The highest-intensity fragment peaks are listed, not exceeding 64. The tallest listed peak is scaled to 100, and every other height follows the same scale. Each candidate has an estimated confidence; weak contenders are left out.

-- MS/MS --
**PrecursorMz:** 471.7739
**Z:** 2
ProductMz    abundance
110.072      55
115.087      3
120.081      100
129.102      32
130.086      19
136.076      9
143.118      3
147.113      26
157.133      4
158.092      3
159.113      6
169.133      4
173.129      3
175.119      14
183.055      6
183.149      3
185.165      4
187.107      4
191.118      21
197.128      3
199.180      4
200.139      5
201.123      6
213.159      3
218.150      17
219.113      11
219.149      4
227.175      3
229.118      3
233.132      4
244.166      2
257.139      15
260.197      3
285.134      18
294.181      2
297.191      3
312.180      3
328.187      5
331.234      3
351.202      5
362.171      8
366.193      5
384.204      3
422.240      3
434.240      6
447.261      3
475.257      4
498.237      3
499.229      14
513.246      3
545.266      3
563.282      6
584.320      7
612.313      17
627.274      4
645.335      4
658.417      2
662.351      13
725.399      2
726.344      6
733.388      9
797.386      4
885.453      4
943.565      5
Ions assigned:
* 110.072 = imm. H
* 120.081 = imm. F
* 129.102 = y1-H2O
* 130.086 = y1-NH3
* 147.113 = y1
* 199.180 = internal-LI-CO
* 200.139 = y2-H2O
* 201.123 = y2-NH3
* 218.150 = y2
* 227.175 = internal-LI
* 229.118 = internal-DL
* 257.139 = a2
* 285.134 = b2
* 328.187 = internal-VDL
* 331.234 = y3
* 362.171 = internal-FVD
* 366.193 = b3-H2O
* 384.204 = b3
* 475.257 = internal-FVDL
* 499.229 = b4
* 584.320 = a5
* 612.313 = b5
* 658.417 = y6
* 725.399 = b6
Putative peptide: HFVDLIAK (confidence 99%)
Modified residues: none
Formula: C45H71N11O11
Precursor mass error: -0.2 ppm
Intensity explained: 65%
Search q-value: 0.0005
Precursor neutral mass: 941.533 Da
Termini: one end was not made by the enzyme

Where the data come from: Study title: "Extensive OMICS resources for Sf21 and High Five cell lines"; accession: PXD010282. The study's record names Spodoptera frugiperda and Trichoplusia ni. The sample: strain: Sf21; material: cells; extract: tryptic peptides, high pH reversed-phase prefractionated; method: MaxQuant Andromeda peak list, HCD FTMS. The peptides result from digestion with trypsin. These are deconvoluted peaks, so an ion of higher charge, the precursor included, can appear at its 1+ m/z.